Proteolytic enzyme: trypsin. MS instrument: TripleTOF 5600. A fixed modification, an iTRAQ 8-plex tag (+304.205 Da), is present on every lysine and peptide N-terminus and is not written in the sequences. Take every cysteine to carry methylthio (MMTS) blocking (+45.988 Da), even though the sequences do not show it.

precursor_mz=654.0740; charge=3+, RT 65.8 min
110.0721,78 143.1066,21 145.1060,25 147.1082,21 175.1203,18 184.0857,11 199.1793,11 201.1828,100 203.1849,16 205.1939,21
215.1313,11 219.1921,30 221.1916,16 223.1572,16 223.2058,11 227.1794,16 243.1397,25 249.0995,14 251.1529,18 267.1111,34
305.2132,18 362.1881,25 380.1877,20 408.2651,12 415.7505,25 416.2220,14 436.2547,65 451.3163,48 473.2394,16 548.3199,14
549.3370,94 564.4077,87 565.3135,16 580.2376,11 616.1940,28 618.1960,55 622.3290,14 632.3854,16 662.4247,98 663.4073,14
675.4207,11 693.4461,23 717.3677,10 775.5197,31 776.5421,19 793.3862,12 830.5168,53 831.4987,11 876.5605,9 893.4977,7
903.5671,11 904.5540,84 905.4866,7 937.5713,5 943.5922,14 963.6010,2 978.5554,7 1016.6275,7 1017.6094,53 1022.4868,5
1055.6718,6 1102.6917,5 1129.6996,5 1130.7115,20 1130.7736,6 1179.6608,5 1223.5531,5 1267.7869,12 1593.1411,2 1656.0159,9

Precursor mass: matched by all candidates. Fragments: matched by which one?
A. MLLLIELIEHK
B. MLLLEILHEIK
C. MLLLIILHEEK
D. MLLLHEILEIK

Option: B; peptide: MLLLEILHEIK. How many b and y ions does each candidate match? 9 for A, 13 for B, 5 for C and 8 for D.

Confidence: very strong, 99%
Ions assigned: 110.0721 is H immonium; 223.1572 is int. LH-28; 249.0995 is int. HE-18; 251.1529 is int. LH; 267.1111 is int. HE; 305.2132 is tag ion; 408.2651 is a1; 415.7505 is y4^2; 436.2547 is b1; 451.3163 is y1; 549.3370 is b2; 564.4077 is y2; 662.4247 is b3; 693.4461 is y3; 775.5197 is b4; 830.5168 is y4; 876.5605 is a5; 904.5540 is b5; 943.5922 is y5; 1130.7115 is b7; 1267.7869 is b8